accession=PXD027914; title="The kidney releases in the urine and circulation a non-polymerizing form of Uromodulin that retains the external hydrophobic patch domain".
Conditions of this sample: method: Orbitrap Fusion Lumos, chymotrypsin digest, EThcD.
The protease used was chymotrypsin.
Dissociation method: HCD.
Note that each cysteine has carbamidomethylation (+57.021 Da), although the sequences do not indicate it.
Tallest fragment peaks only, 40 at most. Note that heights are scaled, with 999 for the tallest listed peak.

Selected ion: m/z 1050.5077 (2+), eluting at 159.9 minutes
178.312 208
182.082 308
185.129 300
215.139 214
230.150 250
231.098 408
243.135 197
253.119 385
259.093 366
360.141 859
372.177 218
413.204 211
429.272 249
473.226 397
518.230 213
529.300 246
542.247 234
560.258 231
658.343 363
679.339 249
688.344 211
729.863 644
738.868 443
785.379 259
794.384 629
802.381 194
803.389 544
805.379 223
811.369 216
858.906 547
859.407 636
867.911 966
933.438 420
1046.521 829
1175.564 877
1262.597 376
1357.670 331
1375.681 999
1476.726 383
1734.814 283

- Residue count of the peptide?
  18 amino acid residues.

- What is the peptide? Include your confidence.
  TKADLEM(ox)QIESLTEELAY
Assignment confidence: high, 99%

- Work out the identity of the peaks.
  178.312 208 ?
182.082 308 y1
185.129 300 internal-LA
215.139 214 internal-LT
230.150 250 b2
231.098 408 internal-TE
243.135 197 internal-LE
253.119 385 y2
259.093 366 internal-EE
360.141 859 internal-TEE
372.177 218 internal-EEL
413.204 211 ?
429.272 249 ?
473.226 397 internal-LTEE
518.230 213 internal-LEM(ox)Q
529.300 246 b5
542.247 234 ?
560.258 231 ?
658.343 363 b6
679.339 249 b12-H2O++
688.344 211 b12++
729.863 644 b13-H2O++
738.868 443 b13++
785.379 259 ?
794.384 629 b14-H2O++
802.381 194 ?
803.389 544 b14++
805.379 223 b7
811.369 216 ?
858.906 547 b15-H2O++
859.407 636 b15-H2O++ 13C
867.911 966 b15++
933.438 420 b8
1046.521 829 b9
1175.564 877 b10
1262.597 376 b11
1357.670 331 b12-H2O
1375.681 999 b12
1476.726 383 b13
1734.814 283 b15

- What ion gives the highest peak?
  The peak at m/z 1375.681 is the ion b12, which here means the first 12 residues (TKADLEMQIESL), charge 1+.